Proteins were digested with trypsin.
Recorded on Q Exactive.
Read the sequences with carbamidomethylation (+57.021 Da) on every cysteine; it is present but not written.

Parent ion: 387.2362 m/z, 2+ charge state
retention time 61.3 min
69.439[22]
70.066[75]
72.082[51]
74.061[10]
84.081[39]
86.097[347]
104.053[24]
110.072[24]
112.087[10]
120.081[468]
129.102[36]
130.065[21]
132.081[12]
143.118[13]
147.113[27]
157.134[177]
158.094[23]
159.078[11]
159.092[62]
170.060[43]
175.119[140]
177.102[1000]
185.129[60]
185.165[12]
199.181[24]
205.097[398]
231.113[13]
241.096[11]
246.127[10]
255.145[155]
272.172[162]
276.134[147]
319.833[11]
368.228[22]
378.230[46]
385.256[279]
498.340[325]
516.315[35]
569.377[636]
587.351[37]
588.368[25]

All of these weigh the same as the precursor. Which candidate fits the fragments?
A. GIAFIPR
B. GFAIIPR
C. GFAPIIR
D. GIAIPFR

The answer is B, GFAIIPR.

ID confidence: confident, 99%
Fragment annotation: P immonium at 70.066; L/I immonium at 86.097; R-NH3 immonium at 112.087; F immonium at 120.081; int(AI-CO) at 157.134; y1-NH3 at 158.094; y1 at 175.119; a2 at 177.102; int(AI) at 185.129; b2 at 205.097; y2-NH3 at 255.145; y2 at 272.172; b3 at 276.134; y3-NH3 at 368.228; precursor-H2O 2+ at 378.230; y3 at 385.256; y4 at 498.340; y5 at 569.377